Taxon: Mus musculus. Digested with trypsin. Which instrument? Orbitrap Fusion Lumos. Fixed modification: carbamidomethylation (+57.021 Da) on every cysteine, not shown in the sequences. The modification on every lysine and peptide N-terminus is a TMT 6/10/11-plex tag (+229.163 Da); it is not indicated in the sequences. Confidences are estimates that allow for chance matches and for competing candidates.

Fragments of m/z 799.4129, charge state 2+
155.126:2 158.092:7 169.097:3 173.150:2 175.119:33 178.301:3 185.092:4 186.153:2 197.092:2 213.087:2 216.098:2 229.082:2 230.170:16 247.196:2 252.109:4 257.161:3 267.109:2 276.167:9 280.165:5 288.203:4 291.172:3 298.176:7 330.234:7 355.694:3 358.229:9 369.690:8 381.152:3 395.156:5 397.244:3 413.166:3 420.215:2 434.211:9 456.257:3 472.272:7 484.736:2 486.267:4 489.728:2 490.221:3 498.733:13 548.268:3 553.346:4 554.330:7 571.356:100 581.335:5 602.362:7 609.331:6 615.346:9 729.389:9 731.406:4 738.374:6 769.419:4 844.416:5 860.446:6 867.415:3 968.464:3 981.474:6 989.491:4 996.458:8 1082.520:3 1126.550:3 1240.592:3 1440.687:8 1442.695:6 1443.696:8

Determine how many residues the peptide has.
11 residues in total.

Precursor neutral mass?
1596.811 Da, calculated as (m/z − 1.00728) × 2.

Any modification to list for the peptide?
No.

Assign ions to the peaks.
y1-17	158.09
y1	175.12
cleaved tag	230.17
y2	288.20
a1	330.23
b1	358.23
internal-NHE	381.15
b5(2+)	434.21
b2	472.27
y4-17	486.27
b6-18(2+)	489.73
b6-17(2+)	490.22
b6(2+)	498.73
b7(2+)	548.27
a3	581.34
y5	602.36
b3	609.33
y6	731.41
b4	738.37
y7	860.45
b5	867.42
a6	968.46
y8	989.49
b6	996.46
y9	1126.55
y10	1240.59

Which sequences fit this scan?
QNHEEEVNTLR, 0.99